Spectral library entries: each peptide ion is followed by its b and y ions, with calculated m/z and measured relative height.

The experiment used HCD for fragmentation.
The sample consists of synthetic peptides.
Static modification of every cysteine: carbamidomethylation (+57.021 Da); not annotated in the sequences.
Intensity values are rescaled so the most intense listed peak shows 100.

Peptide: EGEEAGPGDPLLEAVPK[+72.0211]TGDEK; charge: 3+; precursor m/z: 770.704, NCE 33
147.11	7	y(1)
187.07	3	b(2)
276.16	7	y(2)
316.11	16	b(3)
423.71	16	y(7)(2+)
445.16	1	b(4)
448.20	6	y(4)
473.25	2	y(8)(2+)
516.19	4	b(5)
549.25	17	y(5)
573.22	3	b(6)
749.37	7	y(6)
842.32	16	b(9)
846.42	100	y(7)
939.37	3	b(10)
945.49	10	y(8)
1016.53	7	y(9)
1052.45	29	b(11)
1145.57	8	y(10)
1165.54	8	b(12)
1258.65	3	y(11)
1294.58	2	b(13)
1365.62	4	b(14)

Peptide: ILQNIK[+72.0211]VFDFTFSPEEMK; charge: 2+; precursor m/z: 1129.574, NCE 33
147.11	7	y(1)
227.18	17	b(2)
278.15	14	y(2)
355.23	21	b(3)
407.20	12	y(3)
469.28	34	b(4)
536.24	4	y(4)
582.36	16	b(5)
633.29	100	y(5)
720.32	49	y(6)
782.48	6	b(6)
867.39	24	y(7)
881.55	2	b(7)
968.44	18	y(8)
1115.51	28	y(9)
1230.53	21	y(10)
1377.60	52	y(11)
1476.67	29	y(12)
1676.79	24	y(13)
1789.87	4	y(14)
1903.91	4	y(15)

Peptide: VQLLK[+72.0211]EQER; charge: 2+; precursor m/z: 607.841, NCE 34
175.12	10	y(1)
228.13	54	b(2)
304.16	4	y(2)
341.22	16	b(3)
381.19	3	y(5)(2+)
432.22	9	y(3)
437.74	3	y(6)(2+)
454.30	1	b(4)
494.28	1	y(7)(2+)
558.31	1	y(8)(2+)
561.26	23	y(4)
654.42	1	b(5)
761.38	47	y(5)
874.46	56	y(6)
987.55	100	y(7)
1115.61	4	y(8)

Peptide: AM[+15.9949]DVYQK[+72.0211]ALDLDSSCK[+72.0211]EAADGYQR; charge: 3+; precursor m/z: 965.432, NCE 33
175.12	100	y(1)
219.08	20	b(2)
303.18	27	y(2)
334.11	29	b(3)
355.17	18	y(6)(2+)
433.18	26	b(4)
523.26	84	y(4)
638.29	62	y(5)
709.33	52	y(6)
780.36	90	y(7)
909.41	62	y(8)
1109.52	49	y(9)
1281.09	28	y(21)(2+)

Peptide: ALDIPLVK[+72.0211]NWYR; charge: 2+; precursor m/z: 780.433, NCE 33
175.12	7	y(1)
185.13	17	b(2)
300.16	54	b(3)
338.18	3	y(2)
413.24	1	b(4)
469.25	1	y(6)(2+)
510.29	1	b(5)
524.26	2	y(3)
574.32	11	y(8)(2+)
638.30	6	y(4)
838.42	12	y(5)
937.49	13	y(6)
1050.57	9	y(7)
1147.63	100	y(8)
1260.71	2	y(9)
1375.74	5	y(10)